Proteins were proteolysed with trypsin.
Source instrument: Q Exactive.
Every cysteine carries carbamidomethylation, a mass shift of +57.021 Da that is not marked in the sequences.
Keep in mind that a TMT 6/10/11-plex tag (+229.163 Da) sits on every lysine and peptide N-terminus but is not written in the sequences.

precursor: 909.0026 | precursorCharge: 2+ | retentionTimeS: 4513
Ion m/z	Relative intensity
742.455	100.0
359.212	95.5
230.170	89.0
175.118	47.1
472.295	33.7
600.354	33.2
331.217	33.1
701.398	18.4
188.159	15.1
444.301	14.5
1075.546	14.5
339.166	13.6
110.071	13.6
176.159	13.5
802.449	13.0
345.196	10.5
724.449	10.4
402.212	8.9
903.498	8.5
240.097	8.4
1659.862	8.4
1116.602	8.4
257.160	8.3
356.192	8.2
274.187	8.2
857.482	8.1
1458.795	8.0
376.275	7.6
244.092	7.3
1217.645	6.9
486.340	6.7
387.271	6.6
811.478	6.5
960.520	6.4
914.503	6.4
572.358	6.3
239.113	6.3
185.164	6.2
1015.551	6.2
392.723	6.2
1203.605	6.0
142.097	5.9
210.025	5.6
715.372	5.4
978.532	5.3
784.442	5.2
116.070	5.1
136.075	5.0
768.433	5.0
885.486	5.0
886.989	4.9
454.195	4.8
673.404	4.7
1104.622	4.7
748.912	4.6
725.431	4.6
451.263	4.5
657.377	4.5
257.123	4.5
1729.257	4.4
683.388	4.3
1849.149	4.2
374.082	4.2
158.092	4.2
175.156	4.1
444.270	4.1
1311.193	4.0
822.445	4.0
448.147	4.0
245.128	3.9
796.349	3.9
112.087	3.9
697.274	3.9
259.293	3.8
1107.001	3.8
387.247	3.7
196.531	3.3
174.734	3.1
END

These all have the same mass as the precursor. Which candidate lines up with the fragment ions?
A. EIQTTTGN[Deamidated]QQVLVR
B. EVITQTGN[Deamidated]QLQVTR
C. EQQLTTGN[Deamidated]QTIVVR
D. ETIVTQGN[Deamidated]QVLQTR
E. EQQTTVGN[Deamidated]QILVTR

Choice A (EIQTTTGN[Deamidated]QQVLVR). Matched fragment ions of the b and y series: 20 for A, 3 for B, 5 for C, 3 for D and 4 for E.

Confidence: very strong
Explained peaks:
* 175.118 = y1+
* 274.187 = y2+
* 387.271 = y3+
* 486.340 = y4+
* 742.455 = y6+
* 857.482 = y7+
* 914.503 = y8+
* 1015.551 = y9+
* 1116.602 = y10+
* 1217.645 = y11+
* 1458.795 = y13+
* 359.212 = b1+
* 472.295 = b2+
* 600.354 = b3+
* 701.398 = b4+
* 802.449 = b5+
* 903.498 = b6+
* 960.520 = b7+
* 1075.546 = b8+
* 1203.605 = b9+
* 158.092 = y1-NH3+
* 257.160 = y2-NH3+
* 725.431 = y6-NH3+
* 683.388 = b4-H2O+
* 784.442 = b5-H2O+
* 885.486 = b6-H2O+
* 331.217 = a1+
* 444.301 = a2+
* 572.358 = a3+
* 673.404 = a4+
* 244.092 = N[Deamidated]Q internal
* 257.123 = QQ internal
* 356.192 = QQV internal
* 112.087 = imm(R-NH3)
* 230.170 = cleaved tag